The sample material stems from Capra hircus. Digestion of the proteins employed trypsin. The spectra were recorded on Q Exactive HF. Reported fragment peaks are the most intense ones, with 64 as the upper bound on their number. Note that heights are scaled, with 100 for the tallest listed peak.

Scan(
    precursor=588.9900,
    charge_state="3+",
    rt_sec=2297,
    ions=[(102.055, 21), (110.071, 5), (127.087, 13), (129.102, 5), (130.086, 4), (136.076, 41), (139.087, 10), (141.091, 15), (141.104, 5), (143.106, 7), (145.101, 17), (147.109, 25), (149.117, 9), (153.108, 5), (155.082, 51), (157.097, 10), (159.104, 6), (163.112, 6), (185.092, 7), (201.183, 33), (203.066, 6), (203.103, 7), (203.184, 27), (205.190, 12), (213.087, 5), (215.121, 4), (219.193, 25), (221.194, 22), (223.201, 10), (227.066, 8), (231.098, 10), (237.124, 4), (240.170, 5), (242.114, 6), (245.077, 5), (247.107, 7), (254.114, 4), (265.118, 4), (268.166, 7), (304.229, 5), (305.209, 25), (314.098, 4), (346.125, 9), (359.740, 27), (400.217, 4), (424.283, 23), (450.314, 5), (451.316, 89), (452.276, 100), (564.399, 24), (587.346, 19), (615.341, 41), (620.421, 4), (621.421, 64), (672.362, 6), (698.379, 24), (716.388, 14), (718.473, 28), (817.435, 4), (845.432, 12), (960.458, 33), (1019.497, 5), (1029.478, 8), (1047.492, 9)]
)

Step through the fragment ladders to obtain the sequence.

Precursor record: m/z 588.9900 | charge 3+ | neutral mass 1763.948 Da.

The y ladder begins at 19.018 (water plus a proton) and is read from the C-terminus:
y1 451.316: +432.298 = K(+304.21)
y2 564.399: +113.083 = L/I
y3 621.421: +57.022 = G
y4 718.473: +97.052 = P
From the end of the y ladder to the whole peptide (MH+): 1046.48 = an unread stretch

From the N-terminus, the b series, with one proton (1.007) as its origin:
b1 452.276: +451.269 = F with the terminal +304.21
b2 615.341: +163.065 = Y
b3 716.388: +101.047 = T
b4 845.432: +129.044 = E
b5 960.458: +115.026 = D
b6 1047.492: +87.034 = S

The peptide matched here is [iTRAQ8plex]-FYTEDSPGLK[iTRAQ8plex]; its mass is calculated as 1763.956 Da. These steps cannot tell L from I.

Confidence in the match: 0.99
Fragment annotation: imm. E (102.06); internal-PG-CO (127.09); imm. Y (136.08); internal-PG (155.08); internal-SP-CO (157.10); internal-SP (185.09); internal-DS (203.07); internal-TE-CO (203.10); internal-TE-H2O (213.09); internal-ED-H2O (227.07); internal-TE (231.10); internal-YT-CO (237.12); internal-SPG (242.11); internal-ED (245.08); internal-YT-H2O (247.11); internal-YT (265.12); internal-PGL (268.17); whole tag (305.21); internal-TED (346.13); y4 2+ (359.74); a1 (424.28); y1 (451.32); b1 (452.28); y2 (564.40); a2 (587.35); b2 (615.34); y3 (621.42); b3-H2O (698.38); b3 (716.39); y4 (718.47); a4 (817.44); b4 (845.43); b5 (960.46); a6 (1019.50); b6-H2O (1029.48); b6 (1047.49)